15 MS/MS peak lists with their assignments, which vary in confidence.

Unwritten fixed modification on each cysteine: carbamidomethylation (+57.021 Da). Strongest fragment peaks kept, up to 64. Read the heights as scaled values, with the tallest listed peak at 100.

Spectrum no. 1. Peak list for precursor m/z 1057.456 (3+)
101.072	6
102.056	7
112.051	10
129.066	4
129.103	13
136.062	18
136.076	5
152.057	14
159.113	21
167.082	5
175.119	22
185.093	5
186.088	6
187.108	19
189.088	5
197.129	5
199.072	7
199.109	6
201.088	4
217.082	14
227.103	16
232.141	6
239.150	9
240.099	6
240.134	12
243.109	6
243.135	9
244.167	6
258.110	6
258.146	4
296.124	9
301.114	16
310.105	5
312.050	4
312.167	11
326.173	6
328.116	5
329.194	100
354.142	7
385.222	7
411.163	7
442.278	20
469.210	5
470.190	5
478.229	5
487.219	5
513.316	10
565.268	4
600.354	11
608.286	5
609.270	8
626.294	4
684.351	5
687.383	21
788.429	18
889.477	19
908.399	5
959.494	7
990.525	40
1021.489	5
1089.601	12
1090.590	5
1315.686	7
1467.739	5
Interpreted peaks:
| m/z | ion |
|---|---|
| 102.06 | imm E |
| 136.08 | imm Y |
| 159.11 | a2 |
| 175.12 | y1 |
| 186.09 | int. AN |
| 187.11 | b2 |
| 189.09 | int. ST |
| 199.11 | int. PE-CO |
| 227.10 | int. PE |
| 232.14 | y2 |
| 240.13 | b3-H2O |
| 258.15 | b3 |
| 301.11 | int. AND |
| 312.17 | y3-NH3 |
| 326.17 | int. PEV |
| 329.19 | y3 |
| 442.28 | y4 |
| 469.21 | b5-H2O |
| 470.19 | b5-NH3 |
| 487.22 | b5 |
| 513.32 | y5 |
| 600.35 | y6 |
| 687.38 | y7 |
| 788.43 | y8 |
| 889.48 | y9 |
| 990.53 | y10 |
| 1089.60 | y11 |
| 1315.69 | y13 |
Best candidate: SVANDLNGNDAVS[Phospho]YSTS[Phospho]PEVTTTSSALPGR
Reliability: very low, 30%
Also possible: SVANDLNGNDAVSYS[Phospho]TS[Phospho]PEVTTTSSALPGR - very low, 30%; SVANDLNGNDAVSYST[Phospho]S[Phospho]PEVTTTSSALPGR - very low, 15%; SVANDLNGNDAVS[Phospho]YS[Phospho]TSPEVTTTSSALPGR - very low, 5%
The site of the modification is ambiguous.

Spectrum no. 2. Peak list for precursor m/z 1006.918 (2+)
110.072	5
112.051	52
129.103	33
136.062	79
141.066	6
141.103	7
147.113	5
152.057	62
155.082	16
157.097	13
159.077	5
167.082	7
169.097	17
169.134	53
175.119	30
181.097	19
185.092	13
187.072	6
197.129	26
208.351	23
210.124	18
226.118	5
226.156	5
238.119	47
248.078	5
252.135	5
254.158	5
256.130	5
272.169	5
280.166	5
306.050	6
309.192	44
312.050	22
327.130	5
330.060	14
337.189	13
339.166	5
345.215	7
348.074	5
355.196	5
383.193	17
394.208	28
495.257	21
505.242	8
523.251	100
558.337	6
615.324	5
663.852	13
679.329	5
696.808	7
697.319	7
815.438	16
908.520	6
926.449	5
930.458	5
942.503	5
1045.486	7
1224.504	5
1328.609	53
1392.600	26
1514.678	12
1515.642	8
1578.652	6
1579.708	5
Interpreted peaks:
| m/z | ion |
|---|---|
| 141.07 | b2-H3PO4 |
| 175.12 | y1 |
| 238.12 | b3-H3PO4 |
| 337.19 | b4-H3PO4 |
| 383.19 | int. PVGE |
| 394.21 | b5-H3PO4 |
| 523.25 | b6-H3PO4 |
| 615.32 | y6-CH4SO |
| 679.33 | y6 |
| 696.81 | y13^2+ |
| 815.44 | y8-CH4SO |
| 930.46 | y9-CH4SO |
| 1045.49 | y10-CH4SO |
| 1224.50 | y11 |
| 1328.61 | y13-CH4SO |
| 1392.60 | y13 |
| 1514.68 | y15-CH4SO |
| 1578.65 | y15 |
Best candidate: GT[Phospho]PVGEPADDDSLNTAAM[Oxidation]R
Reliability: fairly high, 90%

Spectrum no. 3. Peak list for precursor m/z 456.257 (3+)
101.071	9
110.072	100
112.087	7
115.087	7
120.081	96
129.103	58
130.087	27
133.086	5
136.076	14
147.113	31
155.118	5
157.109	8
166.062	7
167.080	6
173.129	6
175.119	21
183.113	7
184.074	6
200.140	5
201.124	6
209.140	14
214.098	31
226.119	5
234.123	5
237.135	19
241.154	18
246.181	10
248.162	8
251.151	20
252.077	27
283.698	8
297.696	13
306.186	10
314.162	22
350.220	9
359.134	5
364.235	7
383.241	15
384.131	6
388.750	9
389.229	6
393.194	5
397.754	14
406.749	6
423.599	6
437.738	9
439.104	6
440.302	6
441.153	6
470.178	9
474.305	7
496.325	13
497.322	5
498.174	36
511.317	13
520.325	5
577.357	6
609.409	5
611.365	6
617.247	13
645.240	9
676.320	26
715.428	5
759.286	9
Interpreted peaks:
| m/z | ion |
|---|---|
| 112.09 | imm R-NH3 |
| 129.10 | y1-H2O |
| 130.09 | y1-NH3 |
| 147.11 | y1 |
| 157.11 | b2^2+ |
| 241.15 | b4-H3PO4^2+ |
| 248.16 | y2 |
| 297.70 | b5-H3PO4^2+ |
| 397.75 | b7-H3PO4^2+ |
| 423.60 | prec-H3PO4^3+ |
| 437.74 | b7-H2O^2+ |
| 511.32 | b9-H3PO4^2+ |
Best candidate: RRVS[Phospho]LLSINTK
Reliability: fairly high, 95%

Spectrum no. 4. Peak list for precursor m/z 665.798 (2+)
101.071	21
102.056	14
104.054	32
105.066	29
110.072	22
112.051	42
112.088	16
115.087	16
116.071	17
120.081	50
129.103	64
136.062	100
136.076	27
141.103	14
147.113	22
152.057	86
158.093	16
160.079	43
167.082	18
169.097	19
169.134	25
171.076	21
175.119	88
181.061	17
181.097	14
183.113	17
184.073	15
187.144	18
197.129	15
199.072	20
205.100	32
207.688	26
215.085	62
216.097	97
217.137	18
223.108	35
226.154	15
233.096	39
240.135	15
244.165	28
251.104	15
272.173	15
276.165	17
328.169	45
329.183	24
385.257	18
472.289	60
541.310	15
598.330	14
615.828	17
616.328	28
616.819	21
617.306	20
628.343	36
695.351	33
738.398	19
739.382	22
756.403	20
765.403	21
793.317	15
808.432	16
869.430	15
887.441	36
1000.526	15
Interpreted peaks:
| m/z | ion |
|---|---|
| 101.07 | imm Q |
| 104.05 | imm M |
| 112.09 | imm R-NH3 |
| 158.09 | y1-NH3 |
| 175.12 | y1 |
| 205.10 | a2 |
| 215.09 | b2-H2O |
| 233.10 | b2 |
| 276.17 | y2 |
| 328.17 | b3-H2O |
| 472.29 | y4 |
| 541.31 | y5-H3PO4 |
| 616.82 | prec-H3PO4^2+ |
| 628.34 | y6-H3PO4 |
| 756.40 | y7-H3PO4 |
| 887.44 | y8-H3PO4 |
| 1000.53 | y9-H3PO4 |
Best candidate: MTIMQSS[Phospho]PVTR
Reliability: fairly high, 95%

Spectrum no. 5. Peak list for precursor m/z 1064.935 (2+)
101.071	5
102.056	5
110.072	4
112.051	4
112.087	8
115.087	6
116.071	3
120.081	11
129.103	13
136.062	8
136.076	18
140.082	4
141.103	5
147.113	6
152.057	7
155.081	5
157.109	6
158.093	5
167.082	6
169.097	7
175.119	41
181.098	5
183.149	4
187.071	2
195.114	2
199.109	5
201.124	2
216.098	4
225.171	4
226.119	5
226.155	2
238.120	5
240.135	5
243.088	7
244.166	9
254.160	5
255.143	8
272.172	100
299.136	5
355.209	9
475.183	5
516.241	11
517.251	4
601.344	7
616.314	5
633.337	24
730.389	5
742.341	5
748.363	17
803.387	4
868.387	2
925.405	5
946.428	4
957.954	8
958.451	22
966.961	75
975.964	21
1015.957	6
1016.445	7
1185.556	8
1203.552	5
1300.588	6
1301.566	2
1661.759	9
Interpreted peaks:
| m/z | ion |
|---|---|
| 101.07 | imm Q |
| 102.06 | imm E |
| 112.09 | imm R-NH3 |
| 120.08 | imm F |
| 157.11 | y1-H2O |
| 158.09 | y1-NH3 |
| 175.12 | y1 |
| 254.16 | y2-H2O |
| 255.14 | y2-NH3 |
| 272.17 | y2 |
| 355.21 | y3-H3PO4 |
| 601.34 | y5-H3PO4 |
| 616.31 | b5-NH3 |
| 633.34 | b5 |
| 730.39 | y6-H3PO4 |
| 748.36 | b6 |
| 946.43 | b8-H3PO4 |
| 1015.96 | prec-H3PO4^2+ |
Best candidate: RITFDDS[Phospho]EQEEFVT[Phospho]PR
Reliability: high, 99%

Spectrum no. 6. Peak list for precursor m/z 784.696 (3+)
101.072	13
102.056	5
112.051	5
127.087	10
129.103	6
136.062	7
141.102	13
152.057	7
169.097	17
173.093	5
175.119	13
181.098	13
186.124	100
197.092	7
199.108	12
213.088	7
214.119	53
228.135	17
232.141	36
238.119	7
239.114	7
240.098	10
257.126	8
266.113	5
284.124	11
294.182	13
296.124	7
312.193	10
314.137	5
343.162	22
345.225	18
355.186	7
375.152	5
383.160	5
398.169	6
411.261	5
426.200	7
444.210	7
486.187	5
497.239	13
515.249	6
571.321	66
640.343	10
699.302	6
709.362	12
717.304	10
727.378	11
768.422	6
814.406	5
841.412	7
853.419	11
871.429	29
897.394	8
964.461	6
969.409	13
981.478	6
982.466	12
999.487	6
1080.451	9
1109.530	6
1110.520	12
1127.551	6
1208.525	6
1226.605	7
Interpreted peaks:
| m/z | ion |
|---|---|
| 101.07 | imm Q |
| 102.06 | imm E |
| 173.09 | int. TA |
| 175.12 | y1 |
| 181.10 | int. PT-H2O |
| 186.12 | a2 |
| 197.09 | b2-NH3 |
| 199.11 | int. PT |
| 213.09 | int. DP |
| 214.12 | b2 |
| 228.14 | int. VQ |
| 232.14 | y2 |
| 257.13 | int. QQ |
| 294.18 | int. PTI-H2O |
| 296.12 | int. DPT-H2O |
| 312.19 | int. PTI |
| 314.14 | int. DPT |
| 343.16 | b3 |
| 345.23 | y3 |
| 375.15 | int. TASD |
| 411.26 | int. PTIV |
| 426.20 | b4-H2O |
| 444.21 | b4 |
| 497.24 | b5-H2O |
| 515.25 | b5 |
| 571.32 | y5 |
| 640.34 | y6-H3PO4 |
| 699.30 | b7-H2O |
| 717.30 | b7 |
| 727.38 | y7-H3PO4 |
| 814.41 | y8-H3PO4 |
| 871.43 | y9-H3PO4 |
| 897.39 | b9-H2O |
| 969.41 | y9 |
| 999.49 | y10-H3PO4 |
| 1127.55 | b11 |
| 1226.61 | y12-H3PO4 |
Best candidate: NVETASDPTIVQQGSSS[Phospho]PELGR
Reliability: fairly high, 95%

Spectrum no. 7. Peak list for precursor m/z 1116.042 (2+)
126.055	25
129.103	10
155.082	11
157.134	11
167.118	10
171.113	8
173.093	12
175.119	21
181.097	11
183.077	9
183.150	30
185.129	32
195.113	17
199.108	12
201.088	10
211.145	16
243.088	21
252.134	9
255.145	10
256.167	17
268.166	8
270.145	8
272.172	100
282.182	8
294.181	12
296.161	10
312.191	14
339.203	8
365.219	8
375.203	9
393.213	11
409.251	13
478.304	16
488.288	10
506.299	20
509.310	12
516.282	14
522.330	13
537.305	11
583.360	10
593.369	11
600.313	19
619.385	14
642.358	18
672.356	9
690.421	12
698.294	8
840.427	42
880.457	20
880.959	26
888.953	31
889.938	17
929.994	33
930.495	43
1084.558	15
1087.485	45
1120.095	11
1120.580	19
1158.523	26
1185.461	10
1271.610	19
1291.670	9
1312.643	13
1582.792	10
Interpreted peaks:
| m/z | ion |
|---|---|
| 157.13 | a2 |
| 167.12 | b2-H2O |
| 175.12 | y1 |
| 185.13 | b2 |
| 252.13 | int. ATP-H2O |
| 255.15 | y2-NH3 |
| 256.17 | b3 |
| 270.15 | int. ATP |
| 272.17 | y2 |
| 282.18 | int. IAP |
| 294.18 | int. PTI-H2O |
| 296.16 | int. TPP |
| 312.19 | int. PTI |
| 339.20 | b4-H2O |
| 393.21 | int. TPPP |
| 506.30 | int. PPPTI |
| 522.33 | int. PPTII |
| 593.37 | int. PPTIIA |
| 600.31 | y6-H3PO4 |
| 619.39 | int. PPPTII |
| 698.29 | y6 |
| 840.43 | y17-H3PO4^2+ |
| 888.95 | y18-H3PO4^2+ |
| 1087.49 | y11-H3PO4 |
| 1158.52 | y12-H3PO4 |
| 1185.46 | y11 |
| 1271.61 | y13-H3PO4 |
| 1582.79 | y16-H3PO4 |
Best candidate: IAATPPPTIIAPSGMDSTAS[Phospho]PR
Reliability: fairly high, 90%
Also possible: IAATPPPTIIAPSGMDS[Phospho]TASPR - very low, 5%
The site of the modification is ambiguous.

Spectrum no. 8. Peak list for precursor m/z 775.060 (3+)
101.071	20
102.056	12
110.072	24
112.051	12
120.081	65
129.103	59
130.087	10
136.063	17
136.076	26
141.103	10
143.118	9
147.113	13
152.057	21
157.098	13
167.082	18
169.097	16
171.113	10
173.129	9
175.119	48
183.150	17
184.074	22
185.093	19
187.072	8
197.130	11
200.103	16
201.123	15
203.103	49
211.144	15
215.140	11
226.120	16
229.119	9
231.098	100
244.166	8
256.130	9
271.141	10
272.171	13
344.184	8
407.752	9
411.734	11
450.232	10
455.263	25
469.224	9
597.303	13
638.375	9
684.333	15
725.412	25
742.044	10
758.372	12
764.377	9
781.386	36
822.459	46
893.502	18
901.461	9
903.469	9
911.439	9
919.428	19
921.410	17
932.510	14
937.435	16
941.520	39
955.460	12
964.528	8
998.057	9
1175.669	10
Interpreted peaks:
| m/z | ion |
|---|---|
| 102.06 | imm E |
| 120.08 | imm F |
| 175.12 | y1 |
| 203.10 | a2 |
| 231.10 | b2 |
| 344.18 | b3 |
| 450.23 | y4 |
| 469.22 | y9-H3PO4^2+ |
| 597.30 | y5 |
| 684.33 | y6 |
| 781.39 | y7 |
| 937.44 | y9-H3PO4 |
| 941.52 | y18-H3PO4^2+ |
| 998.06 | y19-H3PO4^2+ |
| 1175.67 | b11 |
Best candidate: TELPPRLPLSALSS[Phospho]PSFTSSR
Reliability: medium, 75%
Also possible: TELPPRLPLSALS[Phospho]SPSFTSSR - very low, 10%
The site of the modification is ambiguous.

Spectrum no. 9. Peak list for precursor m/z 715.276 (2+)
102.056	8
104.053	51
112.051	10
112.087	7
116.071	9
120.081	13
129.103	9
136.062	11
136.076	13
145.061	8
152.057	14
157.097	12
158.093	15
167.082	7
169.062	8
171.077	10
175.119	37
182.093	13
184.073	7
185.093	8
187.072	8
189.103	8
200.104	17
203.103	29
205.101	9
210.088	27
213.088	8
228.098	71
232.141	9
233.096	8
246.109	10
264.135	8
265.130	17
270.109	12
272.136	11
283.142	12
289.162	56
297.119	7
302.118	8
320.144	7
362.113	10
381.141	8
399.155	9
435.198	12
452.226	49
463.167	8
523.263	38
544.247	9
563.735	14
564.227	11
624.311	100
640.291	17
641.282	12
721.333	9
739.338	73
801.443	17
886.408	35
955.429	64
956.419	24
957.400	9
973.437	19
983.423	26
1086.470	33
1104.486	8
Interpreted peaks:
| m/z | ion |
|---|---|
| 104.05 | imm M |
| 112.09 | imm R-NH3 |
| 120.08 | imm F |
| 136.08 | imm Y |
| 145.06 | b2 |
| 158.09 | y1-NH3 |
| 175.12 | y1 |
| 205.10 | int. TM-CO |
| 228.10 | b3-H2O |
| 232.14 | y2 |
| 233.10 | int. TM |
| 246.11 | b3 |
| 272.14 | y3-NH3 |
| 289.16 | y3 |
| 435.20 | y4-NH3 |
| 452.23 | y4 |
| 523.26 | y5 |
| 624.31 | y6 |
| 721.33 | y7-H2O |
| 739.34 | y7 |
| 886.41 | y8 |
| 955.43 | y9-H3PO4 |
| 1086.47 | y10-H3PO4 |
Best candidate: GSTMS[Phospho]FDTAYGGR
Reliability: fairly high, 85%
Also possible: GST[Phospho]MSFDTAYGGR - very low, 10%
The site of the modification is ambiguous.

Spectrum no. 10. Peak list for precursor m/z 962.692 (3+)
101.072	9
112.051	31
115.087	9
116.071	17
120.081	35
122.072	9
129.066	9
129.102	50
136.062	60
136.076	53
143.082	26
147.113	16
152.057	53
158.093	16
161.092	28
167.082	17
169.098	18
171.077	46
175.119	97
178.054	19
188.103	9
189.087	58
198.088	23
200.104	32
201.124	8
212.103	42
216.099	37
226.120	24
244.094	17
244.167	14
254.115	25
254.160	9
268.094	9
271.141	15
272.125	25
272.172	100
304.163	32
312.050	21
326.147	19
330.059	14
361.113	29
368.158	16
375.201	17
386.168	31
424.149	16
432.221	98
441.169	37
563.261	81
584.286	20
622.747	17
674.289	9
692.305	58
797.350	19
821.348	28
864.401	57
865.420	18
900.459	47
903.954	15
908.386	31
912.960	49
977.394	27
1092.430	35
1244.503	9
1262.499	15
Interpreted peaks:
| m/z | ion |
|---|---|
| 101.07 | imm Q |
| 158.09 | y1-NH3 |
| 161.09 | a2 |
| 171.08 | b2-H2O |
| 175.12 | y1 |
| 188.10 | y3^2+ |
| 189.09 | b2 |
| 272.13 | b3-H2O |
| 304.16 | y2 |
| 326.15 | int. NPN |
| 375.20 | y3 |
| 386.17 | b4-H2O |
| 432.22 | y4 |
| 563.26 | y5 |
| 674.29 | y6-H2O |
| 692.31 | y6 |
| 821.35 | y7 |
| 908.39 | y8 |
| 977.39 | y9-H3PO4 |
| 1092.43 | y10-H3PO4 |
Best candidate: TSTNPNNDQLDDLS[Phospho]TDS[Phospho]SEEMGAER
Reliability: low, 50%
Also possible: TSTNPNNDQLDDLST[Phospho]DS[Phospho]SEEMGAER - very low, 20%; TST[Phospho]NPNNDQLDDLSTDS[Phospho]SEEMGAER - very low, 5%; TS[Phospho]TNPNNDQLDDLSTDS[Phospho]SEEMGAER - very low, 5%
The site of the modification is ambiguous.

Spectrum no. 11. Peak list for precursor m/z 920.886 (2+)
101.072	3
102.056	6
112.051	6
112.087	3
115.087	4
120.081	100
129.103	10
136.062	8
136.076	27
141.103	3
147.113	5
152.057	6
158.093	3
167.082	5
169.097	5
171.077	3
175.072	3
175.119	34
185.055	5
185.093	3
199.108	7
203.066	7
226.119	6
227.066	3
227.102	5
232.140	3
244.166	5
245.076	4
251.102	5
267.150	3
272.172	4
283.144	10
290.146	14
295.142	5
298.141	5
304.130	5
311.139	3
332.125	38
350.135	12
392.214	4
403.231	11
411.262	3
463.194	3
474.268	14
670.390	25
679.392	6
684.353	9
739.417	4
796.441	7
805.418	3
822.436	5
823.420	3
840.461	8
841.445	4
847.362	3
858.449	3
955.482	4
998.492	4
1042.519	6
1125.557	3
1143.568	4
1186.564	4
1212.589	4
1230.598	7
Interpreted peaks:
| m/z | ion |
|---|---|
| 112.09 | imm R-NH3 |
| 120.08 | imm F |
| 136.08 | imm Y |
| 158.09 | y1-NH3 |
| 175.07 | a2 |
| 175.12 | y1 |
| 185.06 | b2-H2O |
| 203.07 | b2 |
| 251.10 | int. YS |
| 283.14 | int. FY-CO |
| 290.15 | y2 |
| 311.14 | int. FY |
| 332.13 | b3-H2O |
| 350.14 | b3 |
| 403.23 | y3 |
| 474.27 | y4 |
| 670.39 | y6 |
| 739.42 | y7-H3PO4 |
| 840.46 | y8-H3PO4 |
| 955.48 | y9-H3PO4 |
| 1042.52 | y10-H3PO4 |
| 1143.57 | y11-H3PO4 |
| 1230.60 | y12-H3PO4 |
Best candidate: DSFYSTSDTS[Phospho]PVAIDR
Reliability: fairly high, 95%

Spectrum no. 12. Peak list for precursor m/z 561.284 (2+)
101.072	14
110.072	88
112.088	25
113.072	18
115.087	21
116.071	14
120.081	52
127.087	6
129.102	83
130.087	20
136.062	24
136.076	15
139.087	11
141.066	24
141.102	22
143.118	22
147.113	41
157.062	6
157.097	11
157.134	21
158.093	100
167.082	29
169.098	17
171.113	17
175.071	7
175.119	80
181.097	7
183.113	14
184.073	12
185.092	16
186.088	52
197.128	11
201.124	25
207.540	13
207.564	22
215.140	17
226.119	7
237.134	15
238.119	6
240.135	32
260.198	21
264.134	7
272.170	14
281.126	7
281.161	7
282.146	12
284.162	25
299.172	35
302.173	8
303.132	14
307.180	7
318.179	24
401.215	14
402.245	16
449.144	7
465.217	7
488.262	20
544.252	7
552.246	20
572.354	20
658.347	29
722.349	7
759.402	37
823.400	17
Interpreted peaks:
| m/z | ion |
|---|---|
| 129.10 | y1-H2O |
| 130.09 | y1-NH3 |
| 147.11 | y1 |
| 158.09 | a2 |
| 186.09 | b2 |
| 281.16 | b3-H2O |
| 282.15 | b3-NH3 |
| 299.17 | b3 |
| 318.18 | y4 |
| 401.22 | y5-CH4SO |
| 465.22 | y5 |
| 552.25 | y6 |
| 722.35 | y8 |
| 759.40 | y9-CH4SO |
| 823.40 | y9 |
Best candidate: NALTGLSM[Oxidation]GGGK
Reliability: high, 99%

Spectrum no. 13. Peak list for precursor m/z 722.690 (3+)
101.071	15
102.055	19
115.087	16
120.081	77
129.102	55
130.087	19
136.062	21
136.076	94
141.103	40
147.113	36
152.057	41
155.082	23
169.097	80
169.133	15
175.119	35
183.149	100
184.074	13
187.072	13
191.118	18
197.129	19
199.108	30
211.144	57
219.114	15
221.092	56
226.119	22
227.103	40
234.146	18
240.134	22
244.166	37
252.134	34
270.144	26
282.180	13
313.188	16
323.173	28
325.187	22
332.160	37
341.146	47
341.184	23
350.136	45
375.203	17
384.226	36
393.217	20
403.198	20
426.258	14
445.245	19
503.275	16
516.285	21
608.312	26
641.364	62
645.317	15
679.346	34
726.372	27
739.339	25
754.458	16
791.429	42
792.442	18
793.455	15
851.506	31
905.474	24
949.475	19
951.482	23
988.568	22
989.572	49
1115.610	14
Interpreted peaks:
| m/z | ion |
|---|---|
| 102.06 | imm E |
| 129.10 | y1-H2O |
| 130.09 | y1-NH3 |
| 136.08 | imm Y |
| 141.10 | a2 |
| 147.11 | y1 |
| 169.10 | b2 |
| 240.13 | b3 |
| 244.17 | y2 |
| 313.19 | y3-H3PO4 |
| 325.19 | int. NPL |
| 332.16 | int. PAY |
| 341.15 | int. PEN |
| 375.20 | a4 |
| 384.23 | y4-H3PO4 |
| 403.20 | b4 |
| 426.26 | y9-H3PO4^2+ |
| 445.25 | int. PAYL |
| 516.29 | b5 |
| 608.31 | int. PAYLY |
| 641.36 | y7-H3PO4 |
| 645.32 | y12^2+ |
| 679.35 | b6 |
| 739.34 | y7 |
| 851.51 | y9-H3PO4 |
| 949.48 | y9 |
Best candidate: APAYLYPTPENPLGTVAS[Phospho]PK
Reliability: high, 99%

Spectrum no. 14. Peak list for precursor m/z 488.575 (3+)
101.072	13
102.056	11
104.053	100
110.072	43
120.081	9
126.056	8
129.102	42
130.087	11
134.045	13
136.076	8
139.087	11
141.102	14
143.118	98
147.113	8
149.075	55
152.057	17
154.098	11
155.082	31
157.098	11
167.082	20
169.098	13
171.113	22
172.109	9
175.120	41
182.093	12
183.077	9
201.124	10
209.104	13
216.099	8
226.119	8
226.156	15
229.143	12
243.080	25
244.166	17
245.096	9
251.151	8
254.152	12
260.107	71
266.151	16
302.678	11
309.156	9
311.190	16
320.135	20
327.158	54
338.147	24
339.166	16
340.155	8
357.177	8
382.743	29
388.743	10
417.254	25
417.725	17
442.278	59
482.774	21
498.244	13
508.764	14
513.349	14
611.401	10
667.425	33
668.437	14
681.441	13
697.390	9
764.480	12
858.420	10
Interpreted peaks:
| m/z | ion |
|---|---|
| 101.07 | a1 |
| 104.05 | imm M |
| 172.11 | a2 |
| 175.12 | y1 |
| 182.09 | b2-H2O |
| 183.08 | b2-NH3 |
| 382.74 | y7^2+ |
| 417.25 | y8-H3PO4^2+ |
| 442.28 | y4 |
| 482.77 | y9-H3PO4^2+ |
| 667.43 | y6 |
| 764.48 | y7 |
Best candidate: QATTMS[Phospho]PPKPAVR
Reliability: high, 99%

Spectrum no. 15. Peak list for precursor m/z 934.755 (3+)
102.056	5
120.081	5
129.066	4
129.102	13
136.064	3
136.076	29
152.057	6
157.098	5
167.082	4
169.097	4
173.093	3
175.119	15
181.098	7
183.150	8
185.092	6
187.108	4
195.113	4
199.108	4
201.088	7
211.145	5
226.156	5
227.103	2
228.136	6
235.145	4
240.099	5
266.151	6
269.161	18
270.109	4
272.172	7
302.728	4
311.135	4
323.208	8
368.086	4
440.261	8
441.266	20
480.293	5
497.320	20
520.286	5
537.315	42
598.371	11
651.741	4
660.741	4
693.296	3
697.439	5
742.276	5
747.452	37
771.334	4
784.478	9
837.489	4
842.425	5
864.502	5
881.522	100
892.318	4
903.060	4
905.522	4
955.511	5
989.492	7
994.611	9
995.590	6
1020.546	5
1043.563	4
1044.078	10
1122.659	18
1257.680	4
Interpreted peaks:
| m/z | ion |
|---|---|
| 102.06 | imm E |
| 169.10 | b3-H2O^2+ |
| 175.12 | y1 |
| 226.16 | b2 |
| 266.15 | int. PPA |
| 269.16 | y5^2+ |
| 272.17 | y2 |
| 440.26 | y4 |
| 520.29 | y5-NH3 |
| 537.32 | y5 |
| 747.45 | y7 |
| 842.43 | b8 |
| 905.52 | y9 |
| 955.51 | b9 |
| 1020.55 | y10 |
Best candidate: KPETGTIDLT[Phospho]GTDDEEDSAPLPPAPR
Reliability: low, 45%
Also possible: KPETGTIDLTGT[Phospho]DDEEDSAPLPPAPR - low, 45%
The site of the modification is ambiguous.

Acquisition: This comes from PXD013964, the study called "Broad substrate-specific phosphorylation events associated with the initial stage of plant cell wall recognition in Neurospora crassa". Sample origin: Neurospora crassa. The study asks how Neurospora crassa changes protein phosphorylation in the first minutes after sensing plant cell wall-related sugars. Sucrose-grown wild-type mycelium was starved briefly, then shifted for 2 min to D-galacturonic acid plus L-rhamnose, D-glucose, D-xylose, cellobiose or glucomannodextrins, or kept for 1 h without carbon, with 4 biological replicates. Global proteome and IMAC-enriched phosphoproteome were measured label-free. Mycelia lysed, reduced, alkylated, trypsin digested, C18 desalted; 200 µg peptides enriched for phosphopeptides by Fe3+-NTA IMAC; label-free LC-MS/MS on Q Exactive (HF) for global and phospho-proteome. Proteolytic enzyme: trypsin.